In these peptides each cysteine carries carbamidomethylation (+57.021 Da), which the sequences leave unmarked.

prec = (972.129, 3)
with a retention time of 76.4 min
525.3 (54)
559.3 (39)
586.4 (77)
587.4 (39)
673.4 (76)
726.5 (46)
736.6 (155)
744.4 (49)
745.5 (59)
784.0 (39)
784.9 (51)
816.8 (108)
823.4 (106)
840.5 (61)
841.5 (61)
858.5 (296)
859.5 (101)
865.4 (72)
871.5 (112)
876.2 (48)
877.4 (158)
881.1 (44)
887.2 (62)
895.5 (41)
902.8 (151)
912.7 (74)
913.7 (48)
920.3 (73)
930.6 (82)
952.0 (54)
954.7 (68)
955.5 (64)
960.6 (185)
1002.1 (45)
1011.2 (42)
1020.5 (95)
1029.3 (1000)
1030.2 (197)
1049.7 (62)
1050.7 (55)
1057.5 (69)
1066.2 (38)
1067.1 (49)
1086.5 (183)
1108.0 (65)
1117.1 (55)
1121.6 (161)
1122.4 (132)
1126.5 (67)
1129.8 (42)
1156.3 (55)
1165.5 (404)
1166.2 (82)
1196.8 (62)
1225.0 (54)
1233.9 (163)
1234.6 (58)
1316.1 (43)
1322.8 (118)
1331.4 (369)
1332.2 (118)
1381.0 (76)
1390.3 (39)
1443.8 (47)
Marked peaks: y9 = 912.7, y10 = 1049.7, y11 = 1196.8, y14²⁺ = 736.6, y19²⁺ = 1029.3, y20²⁺ = 1086.5, y21²⁺ = 1121.6, y23²⁺ = 1233.9, y24³⁺ = 877.4, b5 = 586.4, b6 = 673.4, b7 = 744.4, b8 = 858.5, b13 = 1443.8, b18²⁺ = 1002.1, b19²⁺ = 1066.2, b25²⁺ = 1331.4, y9-NH3 = 895.5, b8-H2O = 840.5, b8-NH3 = 841.5, y22²⁺ or b11 = 1165.5, b5 M+1 = 587.4, b8 M+1 = 859.5, y9 M+1 = 913.7
Leading candidate: GVEYHSANPPLYDSSTFHQTSLGGDVK(+8)
Probability: 99%
PTMs: a heavy SILAC label on K27; Elemental formula: C122[13C]6H188N32[15N]2O44; Theoretical neutral mass: 2913.3661 Da; Matched intensity: 55%; Bonds covered: 12 of 26; Protein: cysteine-S-conjugate beta-lyase (NWMN_0350, A0A0H3K6W7); Protein positions: 16-42; Taxon: Staphylococcus aureus; Measured neutral mass: 2913.365 Da; Order not fixed by the main ion series: G1-E3, P9-D13, S14-T16, T20-D25, V26-K27

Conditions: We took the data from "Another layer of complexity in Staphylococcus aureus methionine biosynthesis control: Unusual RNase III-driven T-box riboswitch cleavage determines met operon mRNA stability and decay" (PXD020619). The sample under study is from Staphylococcus aureus subsp. aureus str. Newman. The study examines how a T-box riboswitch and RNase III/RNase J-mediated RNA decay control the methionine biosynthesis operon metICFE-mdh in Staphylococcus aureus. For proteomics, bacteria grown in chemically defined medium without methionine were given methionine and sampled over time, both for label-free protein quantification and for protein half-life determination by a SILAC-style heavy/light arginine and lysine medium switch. Enzyme: trypsin. The spectra were recorded with CID fragmentation. Fragment tolerance: 0.5 m/z.